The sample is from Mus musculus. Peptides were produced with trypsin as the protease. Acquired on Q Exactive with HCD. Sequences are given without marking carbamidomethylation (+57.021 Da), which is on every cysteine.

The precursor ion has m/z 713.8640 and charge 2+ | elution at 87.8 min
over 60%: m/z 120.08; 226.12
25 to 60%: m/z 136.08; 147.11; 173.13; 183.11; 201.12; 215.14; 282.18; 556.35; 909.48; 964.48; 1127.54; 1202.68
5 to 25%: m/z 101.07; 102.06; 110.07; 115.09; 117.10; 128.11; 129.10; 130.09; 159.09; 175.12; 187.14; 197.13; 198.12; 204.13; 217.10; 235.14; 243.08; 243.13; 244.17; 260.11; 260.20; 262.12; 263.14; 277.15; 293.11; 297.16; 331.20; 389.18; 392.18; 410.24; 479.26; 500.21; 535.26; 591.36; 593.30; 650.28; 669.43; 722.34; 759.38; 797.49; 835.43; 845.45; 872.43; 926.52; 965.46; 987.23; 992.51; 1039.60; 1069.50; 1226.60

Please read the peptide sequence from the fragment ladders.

For the precursor at m/z 713.8640 in charge state 2+, the neutral mass is 1425.713 Da.

Take water plus a proton (19.018) as the start and read the y series from the C-terminus:
y1 147.11: +128.09 = K
y2 204.13: +57.02 = G
y4 479.26: +275.13 = possibly F + Q, or K + M(+15.99)
y5 593.30: +114.04 = N
y6 722.34: +129.04 = E
y7 835.43: +113.09 = L/I
y8 964.48: +129.05 = E
y9 1127.54: +163.06 = Y
y10 1226.60: +99.06 = V
Between the last y ion and the whole peptide (MH+): 200.12 = possibly L/I + S, or T + V

Reading, N- to C-terminus: [gap 200.12]VYELEN[gap 275.13]GK (unresolved stretches are given as masses). Mass does not tell L from I, so L stands for either.

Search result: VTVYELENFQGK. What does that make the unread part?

Gap 200.12 -> VT (200.116)
Gap 275.13 -> FQ (275.127)
Whole peptide: calculated 1425.714 Da, measured 1425.713.

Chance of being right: 99%
Assigned peaks:
- immonium Q, 101.07
- immonium E, 102.06
- immonium F, 120.08
- y1-H2O, 129.10
- y1-NH3, 130.09
- immonium Y, 136.08
- y1, 147.11
- a2, 173.13
- b2-H2O, 183.11
- b2, 201.12
- y2, 204.13
- internal EL-CO, 215.14
- internal VY-CO, 235.14
- internal EL, 243.13
- internal NF, 262.12
- internal VY, 263.14
- b3-H2O, 282.18
- internal YE, 293.11
- internal VYE, 392.18
- y4, 479.26
- y5, 593.30
- y6, 722.34
- y7, 835.43
- y8, 964.48
- y9, 1127.54
- y10, 1226.60